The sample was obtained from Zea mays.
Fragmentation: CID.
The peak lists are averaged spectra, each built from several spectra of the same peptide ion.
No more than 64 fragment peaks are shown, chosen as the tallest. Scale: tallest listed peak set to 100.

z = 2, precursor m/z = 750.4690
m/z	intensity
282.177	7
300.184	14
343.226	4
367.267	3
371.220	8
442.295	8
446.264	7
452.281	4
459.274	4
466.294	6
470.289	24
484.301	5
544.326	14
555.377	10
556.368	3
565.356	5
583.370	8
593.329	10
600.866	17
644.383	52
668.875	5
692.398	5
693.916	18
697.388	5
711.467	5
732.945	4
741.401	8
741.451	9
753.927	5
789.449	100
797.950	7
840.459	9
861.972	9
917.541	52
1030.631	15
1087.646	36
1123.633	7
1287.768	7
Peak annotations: 446.26 = y4 | 593.33 = y5 | 692.40 = y6 | 789.45 = y7 | 917.54 = y8 | 459.27 = y8(2+) | 1030.63 = y9 | 1087.65 = y10 | 544.33 = y10(2+) | 600.87 = y11(2+) | 1287.77 = y12 | 644.38 = y12(2+) | 693.92 = y13(2+) | 300.18 = b3 | 470.29 = b5 | 583.37 = b6 | 711.47 = b7 | 282.18 = b3-H2O | 452.28 = b5-H2O | 565.36 = b6-H2O | 442.30 = a5 | 555.38 = a6 | 741.45 = parent-H2O(2+) | 371.22 = internal-SLGI
Possible identities:
#1 LVSLGIKPVFLTGR: very strong
Calculated mass: 1498.9235 Da; Matched intensity: 85%